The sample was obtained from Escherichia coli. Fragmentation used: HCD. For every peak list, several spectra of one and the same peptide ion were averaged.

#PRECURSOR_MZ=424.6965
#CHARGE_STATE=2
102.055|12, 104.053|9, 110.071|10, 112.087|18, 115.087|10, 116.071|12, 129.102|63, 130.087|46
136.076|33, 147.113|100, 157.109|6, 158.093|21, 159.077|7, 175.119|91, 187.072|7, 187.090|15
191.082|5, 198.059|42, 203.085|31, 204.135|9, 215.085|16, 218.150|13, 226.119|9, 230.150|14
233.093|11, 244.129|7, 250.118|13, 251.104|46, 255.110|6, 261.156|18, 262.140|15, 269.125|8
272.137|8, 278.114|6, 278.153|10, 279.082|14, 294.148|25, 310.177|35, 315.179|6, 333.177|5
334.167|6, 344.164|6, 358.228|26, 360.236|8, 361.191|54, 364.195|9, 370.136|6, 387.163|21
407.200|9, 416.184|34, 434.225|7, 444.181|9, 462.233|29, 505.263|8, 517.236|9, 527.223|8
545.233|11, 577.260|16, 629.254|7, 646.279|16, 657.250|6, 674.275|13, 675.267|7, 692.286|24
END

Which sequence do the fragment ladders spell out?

Charge 2+ and m/z 424.6965 put the neutral mass of the precursor at 847.378 Da.

The y series is read from the C-terminus and starts from water plus a proton (19.018):
y1 175.119: +156.101 = R
y 462.233: +287.114 = a gap that could be T + W
y 577.260: +115.027 = D
y 692.286: +115.026 = D
How far from the last y ion to MH+? 156.10 = R

b ions in order from the N-terminus, measured from a proton (1.007):
b2 272.137: +271.130 = a gap that could be D + R
b3 387.163: +115.026 = D
b4 444.181: +57.018 = G
b5 545.233: +101.052 = T
b6 674.275: +129.042 = E
Last b ion to whole peptide (MH+, less water): 156.10 = R

The spectrum matches RDDGTER, whose calculated mass is 847.378 Da.

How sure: 0.99
Fragment ions:
102.06  E immonium
112.09  R-NH3 immonium
157.11  y1-H2O
158.09  y1-NH3
175.12  y1
255.11  b2-NH3
272.14  b2
370.14  b3-NH3
387.16  b3
416.18  precursor-NH3^2+
444.18  b4
462.23  y4
517.24  a5
527.22  b5-H2O
545.23  b5
577.26  y5
646.28  a6
657.25  b6-NH3
674.28  b6
675.27  y6-NH3
692.29  y6